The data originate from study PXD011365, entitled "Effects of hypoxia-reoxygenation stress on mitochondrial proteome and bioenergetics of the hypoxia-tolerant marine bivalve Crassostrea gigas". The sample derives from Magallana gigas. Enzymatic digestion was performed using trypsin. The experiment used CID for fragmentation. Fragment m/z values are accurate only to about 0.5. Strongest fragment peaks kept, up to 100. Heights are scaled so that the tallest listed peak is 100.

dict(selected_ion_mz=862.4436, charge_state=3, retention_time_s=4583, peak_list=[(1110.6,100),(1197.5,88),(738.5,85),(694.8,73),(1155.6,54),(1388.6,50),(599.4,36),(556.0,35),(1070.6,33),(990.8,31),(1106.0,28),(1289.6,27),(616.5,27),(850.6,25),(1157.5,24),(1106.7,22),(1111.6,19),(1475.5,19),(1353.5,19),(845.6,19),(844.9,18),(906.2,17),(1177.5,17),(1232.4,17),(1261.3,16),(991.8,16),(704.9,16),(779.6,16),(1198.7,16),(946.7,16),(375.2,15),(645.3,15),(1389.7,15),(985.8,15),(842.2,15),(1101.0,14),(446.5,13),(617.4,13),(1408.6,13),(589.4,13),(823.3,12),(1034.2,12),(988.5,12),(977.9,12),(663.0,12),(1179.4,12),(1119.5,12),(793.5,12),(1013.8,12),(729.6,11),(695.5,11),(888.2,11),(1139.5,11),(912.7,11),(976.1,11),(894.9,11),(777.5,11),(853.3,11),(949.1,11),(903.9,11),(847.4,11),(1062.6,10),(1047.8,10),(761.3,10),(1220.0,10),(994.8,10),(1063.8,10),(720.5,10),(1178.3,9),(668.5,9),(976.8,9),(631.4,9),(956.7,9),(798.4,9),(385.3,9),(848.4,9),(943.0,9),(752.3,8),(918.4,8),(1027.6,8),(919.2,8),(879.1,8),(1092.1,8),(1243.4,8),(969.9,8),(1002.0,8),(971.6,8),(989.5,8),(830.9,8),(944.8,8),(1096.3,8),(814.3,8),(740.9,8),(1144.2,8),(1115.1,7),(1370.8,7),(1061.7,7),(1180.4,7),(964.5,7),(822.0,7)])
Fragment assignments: 1110.6 y10; 1197.5 y11; 738.5 b15(2+); 694.8 b14(2+); 1155.6 b23(2+); 1388.6 b14; 599.4 y11(2+); 556.0 y10(2+); 1070.6 b21(2+); 1106.0 b22(2+); 1289.6 b13; 1111.6 y10 13C; 1475.5 b15; 1353.5 y13; 1232.4 b12; 1198.7 y11 13C; 375.2 y3; 645.3 b13(2+); 1389.7 b14 13C; 988.5 b10; 1119.5 b11; 903.9 b18(2+) or y17-18(2+); 761.3 b8; 1220.0 b24(2+); 1243.4 y24(2+); 969.9 y18(2+); 989.5 b10 13C; 1370.8 b14-18
Call: VGSSESTLLNMLGVSPFSYGLAVEK (very high, 99%)
Modifications: none
Formula: C115H185N27O38S
Theoretical neutral mass: 2584.3095 Da
Precursor mass error: -0.2 ppm
Share of listed intensity explained: 49%
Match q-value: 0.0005
Order not shown by the fragments: G2-T7, L9-N10, P16-L21